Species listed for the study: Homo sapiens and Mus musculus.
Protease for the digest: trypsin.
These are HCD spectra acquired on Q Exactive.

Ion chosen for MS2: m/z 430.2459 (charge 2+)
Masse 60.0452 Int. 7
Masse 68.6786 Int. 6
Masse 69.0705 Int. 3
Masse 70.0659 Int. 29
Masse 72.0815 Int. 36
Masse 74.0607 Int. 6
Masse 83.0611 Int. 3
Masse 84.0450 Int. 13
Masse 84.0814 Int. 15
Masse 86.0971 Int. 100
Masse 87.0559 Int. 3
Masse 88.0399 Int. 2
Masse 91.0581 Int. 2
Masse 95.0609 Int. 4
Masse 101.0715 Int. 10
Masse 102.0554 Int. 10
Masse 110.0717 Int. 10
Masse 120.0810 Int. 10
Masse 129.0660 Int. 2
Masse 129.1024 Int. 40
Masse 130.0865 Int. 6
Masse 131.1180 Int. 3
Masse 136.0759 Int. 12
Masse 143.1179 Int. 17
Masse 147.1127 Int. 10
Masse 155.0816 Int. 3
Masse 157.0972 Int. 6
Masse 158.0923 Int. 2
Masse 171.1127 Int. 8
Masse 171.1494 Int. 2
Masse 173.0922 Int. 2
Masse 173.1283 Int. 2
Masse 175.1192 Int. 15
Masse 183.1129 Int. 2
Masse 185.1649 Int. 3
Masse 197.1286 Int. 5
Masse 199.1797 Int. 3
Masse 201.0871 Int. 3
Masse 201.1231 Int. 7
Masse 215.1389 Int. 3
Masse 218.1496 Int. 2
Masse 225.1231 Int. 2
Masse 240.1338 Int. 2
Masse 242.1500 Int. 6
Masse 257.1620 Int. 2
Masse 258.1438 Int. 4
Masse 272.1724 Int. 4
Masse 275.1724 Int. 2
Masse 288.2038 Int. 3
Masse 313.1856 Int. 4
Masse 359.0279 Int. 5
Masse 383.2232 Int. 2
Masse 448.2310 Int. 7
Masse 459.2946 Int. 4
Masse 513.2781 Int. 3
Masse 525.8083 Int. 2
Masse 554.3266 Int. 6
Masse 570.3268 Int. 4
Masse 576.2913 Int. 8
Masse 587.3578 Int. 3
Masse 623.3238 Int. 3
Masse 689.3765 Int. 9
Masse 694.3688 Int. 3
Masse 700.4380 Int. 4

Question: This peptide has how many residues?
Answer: 7 residues.

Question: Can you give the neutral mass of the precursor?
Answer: Applying (m/z − 1.00728) × 2 yields 858.477 Da.

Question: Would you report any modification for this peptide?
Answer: Yes. The peptide carries the following: carbamidomethylation on C5.

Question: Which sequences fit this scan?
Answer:
* AVIQC(cam)LR, probability 0.95

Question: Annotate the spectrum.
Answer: V immonium 72.08, Q-NH3 immonium 84.05, L/I immonium 86.10, Q immonium 101.07, a(2) 143.12, y(1)-NH3 158.09, b(2) 171.11, y(1) 175.12, y(2) 288.20, y(3) 448.23, y(4) 576.29, y(5) 689.38

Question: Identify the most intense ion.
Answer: m/z 86.0971 is identified as L/I immonium, representing the immonium ion of leucine or isoleucine.

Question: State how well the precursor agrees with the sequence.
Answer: Error +3.1 ppm vs. calculated m/z 430.2446.

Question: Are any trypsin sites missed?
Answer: Missed sites: 0.

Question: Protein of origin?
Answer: A-kinase anchor protein 9 (AKAP9, Q99996, Homo sapiens), residues 2873 to 2879.